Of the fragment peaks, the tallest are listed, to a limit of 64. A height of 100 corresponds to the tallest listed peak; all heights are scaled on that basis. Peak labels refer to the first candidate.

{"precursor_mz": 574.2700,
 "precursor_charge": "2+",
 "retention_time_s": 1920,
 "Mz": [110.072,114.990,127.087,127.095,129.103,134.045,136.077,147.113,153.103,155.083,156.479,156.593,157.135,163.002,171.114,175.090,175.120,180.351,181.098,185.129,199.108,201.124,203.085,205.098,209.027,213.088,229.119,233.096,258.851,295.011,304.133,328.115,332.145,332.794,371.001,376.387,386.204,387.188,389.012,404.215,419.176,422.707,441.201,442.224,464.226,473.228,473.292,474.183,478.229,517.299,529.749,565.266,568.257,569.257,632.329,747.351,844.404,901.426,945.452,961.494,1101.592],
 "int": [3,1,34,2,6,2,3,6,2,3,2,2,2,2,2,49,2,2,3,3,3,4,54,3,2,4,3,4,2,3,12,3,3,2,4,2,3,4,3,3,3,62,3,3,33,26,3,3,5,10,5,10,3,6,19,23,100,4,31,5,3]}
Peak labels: 147.113 y1 +K, 404.215 y3 +QE, 517.299 y4 +L, 632.329 y5 +D, 747.351 y6 +D, 844.404 y7 +P, 422.707 y7^2, 945.452 y8 +T, 473.228 y8^2, 203.085 b2 +AM, 304.133 b3 +T, 129.103 y1-H2O, 386.204 y3-H2O, 387.188 y3-NH3, 464.226 y8-H2O^2, 529.749 y9-H2O^2, 175.090 a2, 565.266 parent-H2O^2, 171.114 TP-CO internal, 181.098 TP-H2O internal, 199.108 TP internal, 201.124 DL-CO internal, 213.088 PD internal, 229.119 DL internal, 233.096 MT internal, 328.115 PDD internal, 441.201 PDDL internal, 569.257 PDDLQ internal
Matches:
1) AMTPDDLQEK, probability 0.99
Molecular formula: C47H78N12O19S; Monoisotopic mass: 1146.5227 Da; Error: +2.4 ppm; Cleavages seen: 7 of 9; Stretches of unproven order: A1-M2, Q8-E9

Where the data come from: Material from Homo sapiens was analysed. The method of fragmentation was HCD.